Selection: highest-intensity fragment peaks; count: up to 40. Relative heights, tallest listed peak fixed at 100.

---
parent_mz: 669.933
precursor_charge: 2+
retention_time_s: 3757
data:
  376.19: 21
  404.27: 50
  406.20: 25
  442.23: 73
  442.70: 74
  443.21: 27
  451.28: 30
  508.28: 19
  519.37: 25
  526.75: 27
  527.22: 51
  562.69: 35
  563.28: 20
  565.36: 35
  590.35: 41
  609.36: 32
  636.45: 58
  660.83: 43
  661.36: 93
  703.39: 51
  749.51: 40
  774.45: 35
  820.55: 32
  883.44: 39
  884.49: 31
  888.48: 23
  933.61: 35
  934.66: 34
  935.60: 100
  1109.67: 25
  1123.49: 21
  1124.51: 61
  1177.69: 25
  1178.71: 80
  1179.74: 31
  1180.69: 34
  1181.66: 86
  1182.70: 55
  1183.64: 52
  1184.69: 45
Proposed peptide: (tmtpro)-TLALANK(tmtpro)
Conf.: secure
Modifications: a TMTpro tag on the N-terminus and a TMTpro tag on K7; Formula: C48[13C]14H109N11[15N]4O16; Backbone bonds with an ion: 6 of 6; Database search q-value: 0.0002; Protein match: 1-deoxy-D-xylulose 5-phosphate reductoisomerase (dxr, A0A291QH61); Location: 172-178; Species: Streptomyces formicae; Precursor neutral mass: 1337.851 Da
Peak identities: [(406.20, "b1"), (451.28, "y1"), (519.37, "b2"), (565.36, "y2"), (590.35, "b3"), (636.45, "y3"), (660.83, "parent-H2O^2+"), (703.39, "b4"), (749.51, "y4"), (774.45, "b5"), (820.55, "y5"), (888.48, "b6"), (933.61, "y6")]

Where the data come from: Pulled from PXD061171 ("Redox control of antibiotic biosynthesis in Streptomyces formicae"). The specimen is from Streptomyces formicae. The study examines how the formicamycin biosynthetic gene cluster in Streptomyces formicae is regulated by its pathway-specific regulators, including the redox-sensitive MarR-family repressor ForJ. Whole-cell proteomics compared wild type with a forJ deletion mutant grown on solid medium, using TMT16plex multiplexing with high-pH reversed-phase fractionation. Proteolysis was carried out with trypsin. Which instrument and fragmentation? Orbitrap Eclipse and CID. Fragment m/z values are accurate only to about 0.5.